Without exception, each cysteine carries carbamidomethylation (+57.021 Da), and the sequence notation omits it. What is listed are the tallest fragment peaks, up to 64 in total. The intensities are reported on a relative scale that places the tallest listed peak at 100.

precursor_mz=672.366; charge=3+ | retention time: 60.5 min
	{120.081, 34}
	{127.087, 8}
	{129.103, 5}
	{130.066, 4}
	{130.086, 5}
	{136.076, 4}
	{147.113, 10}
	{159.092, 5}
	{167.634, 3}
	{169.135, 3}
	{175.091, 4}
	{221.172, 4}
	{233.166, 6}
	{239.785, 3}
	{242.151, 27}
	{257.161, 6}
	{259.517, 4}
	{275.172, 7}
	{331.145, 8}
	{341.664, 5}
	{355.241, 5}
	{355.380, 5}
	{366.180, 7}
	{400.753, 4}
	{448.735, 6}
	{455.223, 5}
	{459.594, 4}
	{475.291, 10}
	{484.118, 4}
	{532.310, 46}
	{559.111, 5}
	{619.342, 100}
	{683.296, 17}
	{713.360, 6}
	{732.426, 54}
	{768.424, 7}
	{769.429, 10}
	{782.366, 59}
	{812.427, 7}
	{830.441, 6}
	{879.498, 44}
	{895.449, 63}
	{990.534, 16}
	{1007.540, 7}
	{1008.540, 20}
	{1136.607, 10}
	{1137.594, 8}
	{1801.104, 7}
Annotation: y1 (147.113), y2 (275.172), y4 (475.291), y5 (532.310), y6 (619.342), y7 (732.426), y8 (879.498), y9 (1007.540), b3 (366.180), b5 (683.296), b6 (782.366), b7 (895.449), b8 (1008.540), b9 (1136.607), y1-H2O (129.103), y1-NH3 (130.086), y2-H2O (257.161), b8-H2O (990.534), int. LQ (242.151), F immonium (120.081), W immonium (159.092)
Top hit: DHLMWVLLQFISGSIQK
Confidence in the match: 99%
Monoisotopic mass: 2014.0710 Da; Precursor neutral mass: 2014.076 Da

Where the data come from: The biological material was derived from Homo sapiens. Cleavage enzyme: trypsin. The peptide ions were fragmented by HCD.